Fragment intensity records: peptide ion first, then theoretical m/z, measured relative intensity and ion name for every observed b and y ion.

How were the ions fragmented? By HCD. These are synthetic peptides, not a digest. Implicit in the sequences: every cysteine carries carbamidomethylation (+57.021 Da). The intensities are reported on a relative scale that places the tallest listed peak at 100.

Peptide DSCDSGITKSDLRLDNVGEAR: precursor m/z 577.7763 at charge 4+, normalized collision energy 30
175.119 3 y1
203.066 20 b2
246.156 21 y2
363.097 6 b3
375.199 2 y3
432.220 16 y4
478.124 1 b4
491.599 2 y13+++
515.275 1 y9++
525.281 8 y14+++
531.289 2 y5
562.976 2 y15+++
571.817 86 y10++
581.983 12 y16+++
610.994 33 y17+++
629.331 6 y11++
645.331 7 y6
649.336 82 y18+++
672.847 26 y12++
702.680 100 y19+++
731.690 9 y20+++
736.894 13 y13++
760.358 2 y7
787.418 23 y14++
843.960 2 y15++
872.471 5 y16++
873.442 3 y8
889.405 2 b16++
915.987 6 y17++
964.404 6 b9
973.500 2 y18++

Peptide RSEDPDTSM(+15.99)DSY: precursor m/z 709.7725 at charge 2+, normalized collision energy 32
182.081 27 y1
244.140 2 b2
269.113 20 y2
350.648 2 b6++
373.183 9 b3
384.140 2 y3
401.172 3 b7++
444.688 1 b8++
488.210 100 b4
518.206 2 b9++
531.176 3 y4
575.719 2 b10++
585.263 4 b5
618.208 2 y5
619.236 3 b11++
700.290 44 b6
719.255 1 y6
801.337 28 b7
888.369 21 b8
931.335 2 y8
1035.405 11 b9
1150.432 10 b10
1237.464 4 b11

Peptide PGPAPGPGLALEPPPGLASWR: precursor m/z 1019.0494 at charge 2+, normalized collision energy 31
155.081 9 b2
175.119 8 y1
252.134 11 b3
323.171 27 b4
420.224 12 b5
477.246 9 b6
519.267 3 y4
744.404 7 b9
780.930 4 y15++
786.426 7 y7
809.441 12 y16++
815.441 4 b10
857.967 63 y17++
883.478 26 y8
893.486 5 y18++
928.525 6 b11
942.012 13 y19++
970.523 16 y20++
980.531 100 y9
1057.568 25 b12
1109.574 13 y10
1154.620 10 b13
1222.658 13 y11
1293.695 17 y12
1463.801 5 y14
1560.853 8 y15
1617.875 9 y16
1714.927 26 y17

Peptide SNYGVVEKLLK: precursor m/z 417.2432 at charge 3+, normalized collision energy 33
147.113 61 y1
187.144 1 y3++
202.082 71 b2
251.192 3 y4++
260.197 35 y2
315.713 1 y5++
365.146 3 b3
365.247 34 y6++
373.281 35 y3
414.781 19 y7++
422.167 2 b4
443.292 30 y8++
501.376 37 y4
521.235 1 b5
524.824 16 y9++
630.419 70 y5
729.487 100 y6
828.555 15 y7
885.577 34 y8

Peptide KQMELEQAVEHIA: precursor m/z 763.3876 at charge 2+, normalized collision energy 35
203.139 25 y2
257.161 40 b2
340.198 100 y3
380.189 34 b6++
388.201 23 b3
444.218 15 b7++
469.241 34 y4
479.737 20 b8++
517.244 16 b4
529.271 9 b9++
568.309 19 y5
630.328 25 b5
639.346 16 y6
662.322 82 b11++
699.340 5 y12++
718.864 14 b12++
759.371 24 b6
767.405 9 y7
887.429 22 b7
896.447 16 y8
958.466 47 b8
1009.531 14 y9
1057.535 32 b9
1138.574 10 y10
1186.577 78 b10
1269.614 22 y11
1323.636 5 b11
1397.673 5 y12

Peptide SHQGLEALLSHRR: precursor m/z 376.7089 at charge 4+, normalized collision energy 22
175.119 11 y1
225.098 6 b2
234.643 1 y3++
261.165 3 y6+++
262.135 2 b5++
278.159 7 y4++
284.844 3 y7+++
326.656 2 b6++
327.858 1 y8+++
334.701 33 y5++
353.157 3 b3
362.175 2 b7++
391.243 36 y6++
410.178 35 b4
426.762 100 y7++
491.283 85 y8++
523.262 22 b5
652.305 9 b6
723.342 5 b7

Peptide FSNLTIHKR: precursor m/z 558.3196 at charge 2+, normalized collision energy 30
175.119 39 y1
235.108 17 b2
303.214 9 y2
349.151 34 b3
440.273 45 y3
441.269 34 y7++
484.785 57 y8++
553.357 47 y4
654.405 100 y5
767.489 49 y6
881.532 44 y7
941.520 8 b8
968.564 20 y8

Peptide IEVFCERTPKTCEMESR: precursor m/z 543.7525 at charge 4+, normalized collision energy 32
175.119 9 y1
243.134 48 b2
262.151 34 y2
342.202 2 b3
391.194 5 y3
406.157 3 y6++
456.681 6 y7++
465.555 3 y11+++
508.570 1 y12+++
522.234 15 y4
561.913 10 y13+++
569.255 8 y9++
610.936 52 y14+++
619.779 2 y10++
643.959 100 y15+++
651.277 14 y5
666.630 2 b16+++
686.973 66 y16+++
697.829 12 y11++
762.351 10 y12++
811.307 19 y6
842.366 45 y13++
891.405 3 b14++
912.355 21 y7
915.900 50 y14++
965.434 2 y15++
1040.450 1 y8
1137.503 2 y9

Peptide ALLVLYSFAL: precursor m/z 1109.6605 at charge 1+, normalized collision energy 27
185.128 9 b2
298.213 58 b3
350.207 7 y3
397.281 100 b4
510.365 65 b5
600.303 14 y5
673.428 39 b6
713.387 20 y6
760.460 26 b7
907.529 14 b8
978.566 63 b9

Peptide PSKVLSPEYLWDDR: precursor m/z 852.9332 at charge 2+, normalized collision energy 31
175.119 23 y1
185.092 11 b2
290.146 38 y2
313.187 59 b3
405.173 6 y3
412.255 68 b4
525.340 32 b5
547.251 2 y8++
590.767 1 y9++
591.252 9 y4
612.372 30 b6
704.336 6 y5
709.424 1 b7
760.891 14 y12++
804.407 6 y13++
838.467 1 b8
867.400 12 y6
996.442 4 y7
1001.530 2 b9
1093.495 100 y8
1114.614 2 b10
1180.527 97 y9
1293.611 90 y10
1300.694 1 b11
1392.679 37 y11
1415.721 3 b12
1520.774 2 y12
1530.747 2 b13
1607.806 2 y13

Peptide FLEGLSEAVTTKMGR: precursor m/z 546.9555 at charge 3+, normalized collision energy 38
175.119 72 y1
232.140 17 y2
261.160 41 b2
347.189 8 y6++
363.181 21 y3
396.723 6 y7++
432.242 16 y8++
540.279 21 y10++
592.324 32 y5
625.332 10 y12++
689.853 7 y13++
693.371 100 y6
704.363 4 b13++
792.440 51 y7
863.477 64 y8
992.519 27 y9
1079.551 54 y10

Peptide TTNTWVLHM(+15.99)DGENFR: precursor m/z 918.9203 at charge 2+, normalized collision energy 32
175.119 17 y1
203.103 22 b2
317.146 18 b3
322.187 8 y2
418.193 53 b4
436.230 20 y3
511.211 17 y8++
567.753 10 y9++
604.273 15 b5
617.288 8 y10++
622.294 100 y5
703.341 13 b6
710.327 12 y11++
737.321 35 y6
760.851 9 y12++
816.425 5 b7
817.873 11 y13++
868.396 5 y14++
884.357 32 y7
953.484 12 b8
1021.416 70 y8
1134.500 76 y9
1233.568 36 y10
1419.647 14 y11
1520.695 6 y12

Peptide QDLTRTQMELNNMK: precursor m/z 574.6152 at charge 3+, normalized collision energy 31
147.113 100 y1
244.093 27 b2
278.153 14 y2
392.196 11 y3
506.239 42 y4
619.323 75 y5
632.810 32 y10++
683.334 85 y11++
715.373 40 b6
739.876 82 y12++
748.366 65 y6
797.390 62 y13++
879.406 53 y7

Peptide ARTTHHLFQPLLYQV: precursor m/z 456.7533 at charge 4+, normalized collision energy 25
118.086 23 y1
246.145 4 y2
352.683 6 b6++
364.861 16 b9+++
397.212 15 b10+++
409.225 15 b7++
434.907 3 b11+++
472.602 2 b12+++
482.759 19 b8++
522.292 2 y4
546.789 100 b9++
567.300 2 b5
595.315 6 b10++
629.353 3 y10++
635.376 2 y5
651.857 67 b11++
704.359 2 b6
708.399 62 b12++
732.429 4 y6
789.931 3 b13++
1092.570 3 b9